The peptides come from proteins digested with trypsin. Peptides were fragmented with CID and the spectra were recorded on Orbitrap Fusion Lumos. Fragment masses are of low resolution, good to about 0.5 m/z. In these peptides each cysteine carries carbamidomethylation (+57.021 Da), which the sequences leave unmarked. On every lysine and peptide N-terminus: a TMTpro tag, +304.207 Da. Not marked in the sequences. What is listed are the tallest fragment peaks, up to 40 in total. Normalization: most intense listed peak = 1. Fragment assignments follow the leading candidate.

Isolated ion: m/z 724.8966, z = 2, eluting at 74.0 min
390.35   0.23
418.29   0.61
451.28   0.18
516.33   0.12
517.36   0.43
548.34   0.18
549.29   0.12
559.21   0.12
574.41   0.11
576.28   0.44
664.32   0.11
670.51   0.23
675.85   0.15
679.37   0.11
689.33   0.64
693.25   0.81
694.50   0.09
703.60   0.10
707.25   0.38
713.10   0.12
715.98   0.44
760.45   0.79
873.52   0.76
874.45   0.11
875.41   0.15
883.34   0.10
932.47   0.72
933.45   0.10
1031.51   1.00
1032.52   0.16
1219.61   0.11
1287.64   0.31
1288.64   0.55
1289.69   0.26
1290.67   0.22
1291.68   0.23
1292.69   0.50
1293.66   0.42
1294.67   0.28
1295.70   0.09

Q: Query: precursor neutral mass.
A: The m/z less the proton mass (1.00728), all multiplied by 2, is 1447.779 Da.

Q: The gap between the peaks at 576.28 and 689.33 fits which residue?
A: Gap: 113.05 | Match: leucine or isoleucine (L/I) | Residue mass: 113.08

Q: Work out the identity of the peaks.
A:
| m/z | ion |
|---|---|
| 576.28 | y5 |
| 689.33 | y6 |
| 875.41 | y8 |
| 932.47 | y9 |
| 1031.51 | y10 |
| 516.33 | y10++ |
| 418.29 | b1 |
| 517.36 | b2 |
| 574.41 | b3 |
| 760.45 | b5 |
| 873.52 | b6 |
| 559.21 | y5-NH3 |
| 390.35 | a1 |
| 715.98 | precursor-H2O++ |
| 874.45 | b6 M+1 |
| 933.45 | y9 M+1 |
| 1032.52 | y10 M+1 |

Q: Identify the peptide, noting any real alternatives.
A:
1. LVGGEIPCSGR	99%

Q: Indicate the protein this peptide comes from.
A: Scavenger receptor cysteine-rich type 1 protein M130 (Cd163, A0A0G2JVY2), residues 481 to 491.

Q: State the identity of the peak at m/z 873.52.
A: m/z 873.52 = b6; the first 6 residues (LVGGEI), charge 1+.

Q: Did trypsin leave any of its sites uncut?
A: Missed cleavages: none.